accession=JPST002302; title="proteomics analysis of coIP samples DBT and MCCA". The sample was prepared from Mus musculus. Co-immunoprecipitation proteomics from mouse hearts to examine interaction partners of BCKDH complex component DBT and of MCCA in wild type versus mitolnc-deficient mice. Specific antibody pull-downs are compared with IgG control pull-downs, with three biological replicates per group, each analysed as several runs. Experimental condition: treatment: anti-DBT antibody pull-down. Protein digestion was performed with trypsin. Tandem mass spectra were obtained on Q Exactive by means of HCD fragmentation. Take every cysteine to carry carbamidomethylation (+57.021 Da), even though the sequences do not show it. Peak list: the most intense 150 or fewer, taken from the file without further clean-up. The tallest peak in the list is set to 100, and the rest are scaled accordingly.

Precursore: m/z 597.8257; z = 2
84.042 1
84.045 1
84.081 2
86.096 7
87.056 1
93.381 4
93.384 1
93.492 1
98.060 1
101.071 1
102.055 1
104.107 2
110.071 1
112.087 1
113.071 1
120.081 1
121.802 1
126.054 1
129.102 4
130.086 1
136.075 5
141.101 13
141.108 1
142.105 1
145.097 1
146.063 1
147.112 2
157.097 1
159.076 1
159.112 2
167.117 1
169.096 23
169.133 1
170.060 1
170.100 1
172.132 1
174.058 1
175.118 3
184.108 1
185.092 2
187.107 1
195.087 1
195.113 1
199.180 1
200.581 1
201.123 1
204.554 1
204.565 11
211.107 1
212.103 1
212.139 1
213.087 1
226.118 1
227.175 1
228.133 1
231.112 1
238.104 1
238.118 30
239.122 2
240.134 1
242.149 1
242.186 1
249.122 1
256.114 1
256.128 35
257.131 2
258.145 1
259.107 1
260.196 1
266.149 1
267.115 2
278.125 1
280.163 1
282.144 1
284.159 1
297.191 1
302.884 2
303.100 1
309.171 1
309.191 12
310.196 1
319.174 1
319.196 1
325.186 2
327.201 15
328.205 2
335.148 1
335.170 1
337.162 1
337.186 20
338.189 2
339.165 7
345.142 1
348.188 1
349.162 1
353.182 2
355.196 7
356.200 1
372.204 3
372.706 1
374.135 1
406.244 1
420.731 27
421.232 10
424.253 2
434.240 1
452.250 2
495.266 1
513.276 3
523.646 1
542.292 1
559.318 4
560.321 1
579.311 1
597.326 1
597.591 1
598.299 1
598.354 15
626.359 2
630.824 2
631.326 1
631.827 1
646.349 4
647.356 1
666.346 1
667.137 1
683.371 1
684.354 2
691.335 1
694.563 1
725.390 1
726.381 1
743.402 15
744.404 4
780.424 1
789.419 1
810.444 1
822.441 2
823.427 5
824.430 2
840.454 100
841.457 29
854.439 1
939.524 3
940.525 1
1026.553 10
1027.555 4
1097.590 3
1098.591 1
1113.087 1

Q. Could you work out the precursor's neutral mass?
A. Result 1193.637 Da; calc: (m/z − 1.00728) × 2.

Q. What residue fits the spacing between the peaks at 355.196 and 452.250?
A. Observed difference: 97.054. Matching residue: proline (P). Residue mass: 97.053.

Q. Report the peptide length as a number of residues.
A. Residue count: 12.

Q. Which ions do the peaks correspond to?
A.
175.118  y1
559.318  y5
646.349  y6
743.402  y7
372.204  y7²⁺
840.454  y8
420.731  y8²⁺
939.524  y9
1026.553  y10
1097.590  y11
169.096  b2
256.128  b3
355.196  b4
452.250  b5
542.292  y5-NH3
725.390  y7-H2O
726.381  y7-NH3
822.441  y8-H2O
823.427  y8-NH3
238.118  b3-H2O
337.186  b4-H2O
434.240  b5-H2O
141.101  a2
228.133  a3
327.201  a4
424.253  a5
157.097  PS-CO internal
159.076  AS internal
159.112  SV-CO internal
167.117  PP-CO internal
185.092  PS internal
187.107  SV internal
195.113  PP internal
201.123  SL internal
240.134  ASV-H2O internal
258.145  ASV internal
266.149  SVP-H2O internal
282.144  PPS internal
284.159  SVP internal
579.311  PPSPSL internal
86.096  immonium L/I
112.087  immonium R-NH3
142.105  a2 13C
170.100  b2 13C
239.122  b3-H2O 13C
257.131  b3 13C
328.205  a4 13C
338.189  b4-H2O 13C
356.200  b4 13C
372.706  y7²⁺ 13C
421.232  y8²⁺ 13C
560.321  y5 13C
647.356  y6 13C
744.404  y7 13C
824.430  y8-NH3 13C
841.457  y8 13C
940.525  y9 13C
1027.555  y10 13C
1098.591  y11 13C

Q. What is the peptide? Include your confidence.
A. PASVPPSPSLSR
P(correct): 0.99
Lower-ranked matches: none